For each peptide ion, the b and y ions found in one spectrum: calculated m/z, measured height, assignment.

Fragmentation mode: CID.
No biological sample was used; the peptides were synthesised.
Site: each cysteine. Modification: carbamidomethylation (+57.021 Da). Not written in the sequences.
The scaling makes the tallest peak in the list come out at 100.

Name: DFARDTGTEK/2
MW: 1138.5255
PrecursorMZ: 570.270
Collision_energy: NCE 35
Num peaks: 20
263.103 3 b2
268.140 7 y5(2+)
276.155 6 y2
377.203 3 y3
403.704 1 y7(2+)
432.696 3 b8(2+)
434.225 6 y4
439.222 6 y8(2+)
490.241 18 b4
497.217 6 b9(2+)
512.757 100 y9(2+)
535.272 76 y5
605.268 76 b5
650.299 6 y6
706.315 7 b6
763.337 6 b7
806.400 3 y7
864.385 18 b8
877.437 4 y8
993.427 43 b9

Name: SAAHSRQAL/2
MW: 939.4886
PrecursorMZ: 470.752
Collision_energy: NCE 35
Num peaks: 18
159.076 6 b2
203.139 2 y2
230.114 3 b3
331.198 1 y3
356.198 61 y6(2+)
367.172 15 b4
369.686 30 b7(2+)
391.717 72 y7(2+)
405.204 100 b8(2+)
427.236 11 y8(2+)
454.204 5 b5
487.299 10 y4
574.331 50 y5
610.306 6 b6
711.390 20 y6
738.364 3 b7
782.427 8 y7
809.401 2 b8

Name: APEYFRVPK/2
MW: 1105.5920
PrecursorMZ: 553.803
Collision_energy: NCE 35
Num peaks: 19
169.097 4 b2
244.166 11 y2
298.140 6 b3
323.705 2 y5(2+)
343.234 3 y3
382.690 2 b6(2+)
405.237 4 y6(2+)
432.224 4 b7(2+)
461.203 20 b4
469.758 15 y7(2+)
480.751 9 b8(2+)
499.335 14 y4
518.285 100 y8(2+)
608.271 1 b5
646.404 21 y5
764.373 16 b6
809.467 29 y6
863.441 28 b7
938.509 18 y7

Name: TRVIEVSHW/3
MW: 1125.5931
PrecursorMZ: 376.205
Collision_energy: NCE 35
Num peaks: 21
129.582 5 b2(2+)
205.097 7 y1
215.098 3 y3(2+)
235.658 12 b4(2+)
258.156 5 b2
264.632 46 y4(2+)
300.179 100 b5(2+)
329.153 22 y5(2+)
342.156 8 y2
349.713 35 b6(2+)
357.224 22 b3
385.695 3 y6(2+)
393.229 4 b7(2+)
429.188 57 y3
435.229 4 y7(2+)
461.759 12 b8(2+)
470.309 44 b4
513.280 2 y8(2+)
528.257 98 y4
599.351 39 b5
657.299 29 y5

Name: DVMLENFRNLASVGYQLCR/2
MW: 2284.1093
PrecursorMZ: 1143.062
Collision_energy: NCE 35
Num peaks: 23
576.292 1 y4
739.356 3 y5
792.409 3 y13(2+)
796.377 10 y6
849.381 26 b7
895.445 3 y7
913.952 1 y15(2+)
970.494 2 y16(2+)
982.477 7 y8
1005.482 4 b8
1036.014 1 y17(2+)
1053.515 8 y9
1085.548 100 y18(2+)
1119.525 5 b9
1166.599 5 y10
1232.609 2 b10
1280.642 9 y11
1303.646 4 b11
1390.678 3 b12
1489.747 6 b13
1546.768 1 b14
1709.832 2 b15
1837.890 2 b16

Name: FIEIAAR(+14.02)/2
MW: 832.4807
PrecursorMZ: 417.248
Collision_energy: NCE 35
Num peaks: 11
189.135 2 y1
260.172 6 y2
261.160 41 b2
331.209 14 y3
343.713 1 y6(2+)
390.202 16 b3
444.293 17 y4
503.286 6 b4
573.336 100 y5
574.324 25 b5
686.420 1 y6

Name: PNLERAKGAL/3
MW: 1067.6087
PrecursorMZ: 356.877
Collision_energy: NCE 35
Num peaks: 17
132.102 9 y1
203.139 1 y2
212.103 14 b2
260.160 2 y3
305.669 1 b5(2+)
308.200 11 y6(2+)
325.187 3 b3
372.722 8 y7(2+)
405.235 7 b7(2+)
429.264 52 y8(2+)
433.746 8 b8(2+)
454.230 2 b4
459.293 2 y5
469.264 25 b9(2+)
486.285 100 y9(2+)
615.394 1 y6
744.436 2 y7

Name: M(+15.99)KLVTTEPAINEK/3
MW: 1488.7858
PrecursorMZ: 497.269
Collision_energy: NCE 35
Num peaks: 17
276.138 2 b2
336.190 100 y6(2+)
345.696 3 b6(2+)
390.198 3 y3
410.218 56 b7(2+)
451.235 4 y8(2+)
458.744 3 b8(2+)
488.290 10 b4
503.282 3 y4
551.293 4 y10(2+)
574.320 5 y5
589.338 5 b5
671.372 77 y6
672.347 25 b12(2+)
690.385 5 b6
800.415 3 y7
819.428 30 b7

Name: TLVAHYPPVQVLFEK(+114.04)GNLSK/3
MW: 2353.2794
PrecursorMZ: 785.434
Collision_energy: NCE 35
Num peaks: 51
234.145 5 y2
259.650 3 y5(2+)
261.655 4 b5(2+)
314.207 11 b3
343.187 3 b6(2+)
347.229 7 y3
380.719 6 y6(2+)
385.245 7 b4
391.713 2 b7(2+)
440.240 16 b8(2+)
445.241 4 y7(2+)
461.272 16 y4
489.774 13 b9(2+)
518.293 64 y5
518.775 28 y8(2+)
522.303 18 b5
553.803 69 b10(2+)
575.317 22 y9(2+)
603.338 100 b11(2+)
624.851 16 y10(2+)
659.880 36 b12(2+)
685.367 63 b6
688.880 12 y11(2+)
733.414 31 b13(2+)
738.414 9 y12(2+)
760.431 42 y6
797.935 8 b14(2+)
835.467 88 y14(2+)
879.472 11 b8
889.474 41 y7
916.999 31 y15(2+)
919.004 24 b15(2+)
947.515 13 b16(2+)
978.541 33 b9
985.528 42 y16(2+)
1004.536 20 b17(2+)
1021.047 16 y17(2+)
1036.542 90 y8
1061.078 15 b18(2+)
1070.581 22 y18(2+)
1104.594 38 b19(2+)
1106.599 30 b10
1127.123 7 y19(2+)
1149.626 32 y9
1205.668 24 b11
1248.695 14 y10
1318.752 17 b12
1376.753 2 y11
1465.820 3 b13
1594.863 2 b14
1669.927 2 y14

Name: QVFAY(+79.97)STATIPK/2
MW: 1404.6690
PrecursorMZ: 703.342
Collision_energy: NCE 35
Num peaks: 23
228.134 8 b2
244.166 38 y2
357.250 17 y3
359.211 2 y7(2+)
375.203 6 b3
446.240 3 b4
458.297 15 y4
516.244 52 y9(2+)
529.334 30 y5
589.778 100 y10(2+)
630.382 8 y6
639.312 3 y11(2+)
689.269 3 b5
717.414 28 y7
776.302 2 b6
877.349 77 b7
948.386 3 b8
960.444 41 y8
1031.481 35 y9
1049.434 4 b9
1162.518 10 b10
1178.549 58 y10
1259.571 3 b11

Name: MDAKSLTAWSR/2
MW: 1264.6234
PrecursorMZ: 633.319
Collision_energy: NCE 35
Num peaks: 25
247.075 4 b2
262.151 5 y2
318.112 7 b3
374.189 9 b7(2+)
410.719 5 y7(2+)
446.207 7 b4
448.230 8 y3
474.767 16 y8(2+)
502.747 6 b9(2+)
510.285 100 y9(2+)
519.267 14 y4
533.239 22 b5
546.263 3 b10(2+)
567.799 11 y10(2+)
620.315 38 y5
646.323 29 b6
733.399 37 y6
747.371 5 b7
818.408 4 b8
820.431 91 y7
948.526 7 y8
1004.487 4 b9
1019.563 5 y9
1091.519 2 b10
1134.590 2 y10

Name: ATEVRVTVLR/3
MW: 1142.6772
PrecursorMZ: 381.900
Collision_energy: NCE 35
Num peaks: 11
173.092 13 b2
279.156 1 b5(2+)
288.203 2 y2
302.135 2 b3
328.690 1 b6(2+)
372.248 6 y6(2+)
387.271 2 y3
421.782 14 y7(2+)
486.303 100 y8(2+)
488.319 3 y4
536.827 9 y9(2+)

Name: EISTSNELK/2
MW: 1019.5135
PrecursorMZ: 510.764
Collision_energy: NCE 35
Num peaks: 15
147.113 7 y1
243.134 17 b2
260.197 23 y2
330.166 2 b3
346.185 3 y6(2+)
389.239 80 y3
431.214 1 b4
446.243 4 y8(2+)
503.282 35 y4
590.314 100 y5
632.289 7 b6
691.362 38 y6
761.331 7 b7
778.394 79 y7
874.415 7 b8